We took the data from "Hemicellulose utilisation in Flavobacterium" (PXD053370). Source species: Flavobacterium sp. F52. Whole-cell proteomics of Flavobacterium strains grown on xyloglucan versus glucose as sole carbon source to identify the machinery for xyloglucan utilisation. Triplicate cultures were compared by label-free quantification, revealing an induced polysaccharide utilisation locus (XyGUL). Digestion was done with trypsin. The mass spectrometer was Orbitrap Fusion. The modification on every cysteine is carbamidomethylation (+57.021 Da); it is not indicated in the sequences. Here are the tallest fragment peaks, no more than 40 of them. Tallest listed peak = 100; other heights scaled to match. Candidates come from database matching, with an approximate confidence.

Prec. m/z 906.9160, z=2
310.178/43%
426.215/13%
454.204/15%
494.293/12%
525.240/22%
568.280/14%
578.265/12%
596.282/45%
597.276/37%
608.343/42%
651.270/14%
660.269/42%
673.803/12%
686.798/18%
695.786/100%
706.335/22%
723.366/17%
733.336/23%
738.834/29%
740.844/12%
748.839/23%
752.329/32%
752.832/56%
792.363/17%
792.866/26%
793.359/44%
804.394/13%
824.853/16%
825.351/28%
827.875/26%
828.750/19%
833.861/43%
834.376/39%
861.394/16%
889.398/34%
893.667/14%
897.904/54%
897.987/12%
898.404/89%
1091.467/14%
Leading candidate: GTASHAAHQNDDNALYK
Confidence: very strong, 99%
Modifications: none; Molecular formula: C75H113N25O28; Mass error: -0.7 ppm; Matched intensity: 73%; Cleavages seen: 14 of 16; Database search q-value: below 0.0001; Measured neutral mass: 1811.817 Da; Stretches of unproven order: G1-T2, N10-D11
Annotated peaks:
  310.178 y2
  494.293 y4
  608.343 y5
  723.366 y6
  748.839 y13++
  792.363 y14++
  827.875 y15++
  454.204 b5
  525.240 b6
  596.282 b7
  733.336 b8
  861.394 b9
  660.269 b13++
  695.786 b14++
  752.329 b15++
  833.861 b16++
  706.335 y6-NH3
  578.265 b7-H2O
  651.270 b13-H2O++
  824.853 b16-H2O++
  825.351 b16-NH3++
  568.280 a7
  897.904 precursor-H2O++
  898.404 precursor-NH3++
  752.832 b15++ iso1
  792.866 y14++ iso1